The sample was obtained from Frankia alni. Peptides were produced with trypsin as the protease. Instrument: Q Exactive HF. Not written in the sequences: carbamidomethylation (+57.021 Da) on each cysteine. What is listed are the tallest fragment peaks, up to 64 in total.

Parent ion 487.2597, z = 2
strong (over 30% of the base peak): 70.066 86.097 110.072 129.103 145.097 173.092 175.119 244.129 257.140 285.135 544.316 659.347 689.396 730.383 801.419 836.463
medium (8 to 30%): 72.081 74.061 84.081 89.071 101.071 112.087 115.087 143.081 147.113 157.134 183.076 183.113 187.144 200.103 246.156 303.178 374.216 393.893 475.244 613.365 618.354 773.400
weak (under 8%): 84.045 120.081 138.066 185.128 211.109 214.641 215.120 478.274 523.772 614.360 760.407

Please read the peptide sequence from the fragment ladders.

The precursor's neutral mass is 972.505 Da, given m/z 487.2597 and charge 2+.

In the y series, reading runs from the C-terminus and begins at water plus a proton (19.018):
y1 175.119: +156.101 = R
y2 246.156: +71.037 = A
y3 303.178: +57.022 = G
y4 374.216: +71.038 = A
y6 544.316: +170.100 = a gap that may be A + V, or G + L/I (this step gives no order)
y7 659.347: +115.031 = D
y8 730.383: +71.036 = A
y9 801.419: +71.036 = A
MH+ exceeds the last y ion by 172.09, corresponding to a gap that may be A + T (this step gives no order)

b ladder as read from the N-terminus, with a proton (1.007) as the base:
b2 173.092: +172.085 = a gap that may be A + T (this step gives no order)
b3 244.129: +71.037 = A

Reading, N- to C-terminus: [gap 172.085]AAD[gap 170.100]AGAR (unresolved stretches are given as masses).

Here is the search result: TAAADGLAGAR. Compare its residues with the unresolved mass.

172.085: TA, 172.085 by calculation
170.100: GL, 170.106 by calculation
Peptide mass: 972.499 Da (calculated).

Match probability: 0.90
Peak assignments: 74.06 [a1], 86.10 [immonium L/I], 112.09 [immonium R-17], 115.09 [internal AA-28], 143.08 [internal AA], 145.10 [a2], 157.13 [internal LA-28], 173.09 [b2], 175.12 [y1], 185.13 [internal LA], 200.10 [internal AGA], 244.13 [b3], 246.16 [y2], 303.18 [y3], 374.22 [y4], 544.32 [y6], 659.35 [y7], 730.38 [y8], 801.42 [y9]